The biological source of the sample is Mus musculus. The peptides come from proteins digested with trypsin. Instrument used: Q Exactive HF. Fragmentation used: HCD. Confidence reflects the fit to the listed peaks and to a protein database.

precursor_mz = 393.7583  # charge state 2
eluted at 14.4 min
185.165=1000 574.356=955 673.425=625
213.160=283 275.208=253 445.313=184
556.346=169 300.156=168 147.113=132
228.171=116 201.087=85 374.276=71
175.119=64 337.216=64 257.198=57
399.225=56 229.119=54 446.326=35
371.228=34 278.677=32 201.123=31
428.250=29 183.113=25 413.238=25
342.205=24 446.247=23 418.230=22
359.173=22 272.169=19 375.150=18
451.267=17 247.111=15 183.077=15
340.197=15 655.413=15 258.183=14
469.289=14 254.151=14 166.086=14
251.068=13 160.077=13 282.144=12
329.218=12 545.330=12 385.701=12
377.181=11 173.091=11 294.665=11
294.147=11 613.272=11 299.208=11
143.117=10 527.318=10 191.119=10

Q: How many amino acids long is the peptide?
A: It contains 7 residues.

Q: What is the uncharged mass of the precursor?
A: The m/z less the proton mass (1.00728), all multiplied by 2, is 785.502 Da.

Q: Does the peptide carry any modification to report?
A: None.

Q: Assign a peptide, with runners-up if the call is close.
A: IVEAVKK - almost certain

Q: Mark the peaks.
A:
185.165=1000[a2] 574.356=955[y5] 673.425=625[y6]
213.160=283[b2] 275.208=253[y2] 445.313=184[y4]
556.346=169[y5-18] 300.156=168[internal VEA] 147.113=132[y1]
228.171=116[internal VK] 201.087=85[internal EA] 374.276=71[y3]
175.119=64[?] 337.216=64[y6^2] 257.198=57[y2-18]
399.225=56[internal VEAV] 229.119=54[internal VE] 446.326=35[?]
371.228=34[?] 278.677=32[y5-18^2] 201.123=31[internal VE-28]
428.250=29[internal EAVK] 183.113=25[?] 413.238=25[b4]
342.205=24[b3] 446.247=23[?] 418.230=22[?]
359.173=22[?] 272.169=19[?] 375.150=18[?]
451.267=17[?] 247.111=15[?] 183.077=15[internal EA-18]
340.197=15[?] 655.413=15[y6-18] 258.183=14[y2-17]
469.289=14[?] 254.151=14[?] 166.086=14[?]
251.068=13[?] 160.077=13[?] 282.144=12[internal VEA-18]
329.218=12[?] 545.330=12[?] 385.701=12[?]
377.181=11[?] 173.091=11[internal EA-28] 294.665=11[?]
294.147=11[?] 613.272=11[?] 299.208=11[internal AVK]
143.117=10[?] 527.318=10[?] 191.119=10[?]

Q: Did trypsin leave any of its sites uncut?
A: 1, on the C-terminal side of K6.

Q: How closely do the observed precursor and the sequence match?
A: The calculated m/z equals 393.7578; accordingly, the error equals +1.2 ppm.

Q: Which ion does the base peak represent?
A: The ion a2 gives the peak at m/z 185.165; it corresponds to the first 2 residues (IV), charge 1+, minus CO.